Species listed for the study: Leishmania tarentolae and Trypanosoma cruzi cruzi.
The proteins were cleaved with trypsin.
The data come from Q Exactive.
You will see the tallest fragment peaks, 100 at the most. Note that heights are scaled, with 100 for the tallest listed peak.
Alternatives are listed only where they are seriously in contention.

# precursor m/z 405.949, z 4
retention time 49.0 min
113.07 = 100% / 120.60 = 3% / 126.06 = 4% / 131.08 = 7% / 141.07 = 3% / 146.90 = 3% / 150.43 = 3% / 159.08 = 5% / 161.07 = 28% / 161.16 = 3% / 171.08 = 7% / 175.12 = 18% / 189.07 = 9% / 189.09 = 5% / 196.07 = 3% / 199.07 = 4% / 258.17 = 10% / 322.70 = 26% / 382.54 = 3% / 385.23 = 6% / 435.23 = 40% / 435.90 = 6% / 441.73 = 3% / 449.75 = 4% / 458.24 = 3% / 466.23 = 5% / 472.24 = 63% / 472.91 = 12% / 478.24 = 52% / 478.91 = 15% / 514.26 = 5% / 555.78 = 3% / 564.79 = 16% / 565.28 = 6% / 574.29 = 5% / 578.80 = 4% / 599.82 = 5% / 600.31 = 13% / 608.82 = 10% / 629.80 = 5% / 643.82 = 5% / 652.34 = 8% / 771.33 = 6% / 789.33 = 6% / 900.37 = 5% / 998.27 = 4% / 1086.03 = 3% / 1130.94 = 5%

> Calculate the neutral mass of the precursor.
(m/z − 1.00728) × 4 = 1619.767 Da.

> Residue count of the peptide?
14 residues long.

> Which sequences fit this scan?
1) GMESATERDELARR (prob. 0.99)

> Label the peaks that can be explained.
int. SA-CO = 131.08, int. SA-H2O = 141.07, int. SA = 159.08, a2 = 161.07, y1 = 175.12, b2 = 189.07, y4 2+ = 258.17, y5 2+ = 322.70, y9 3+ = 382.54, y3-NH3 = 385.23, y11 3+ = 435.23, y7-NH3 2+ = 449.75, int. ATER = 458.24, y12 3+ = 478.24, y8-NH3 2+ = 514.26, y9-NH3 2+ = 564.79, y10-H2O 2+ = 599.82, y10-NH3 2+ = 600.31, y10 2+ = 608.82, y11-NH3 2+ = 643.82, y11 2+ = 652.34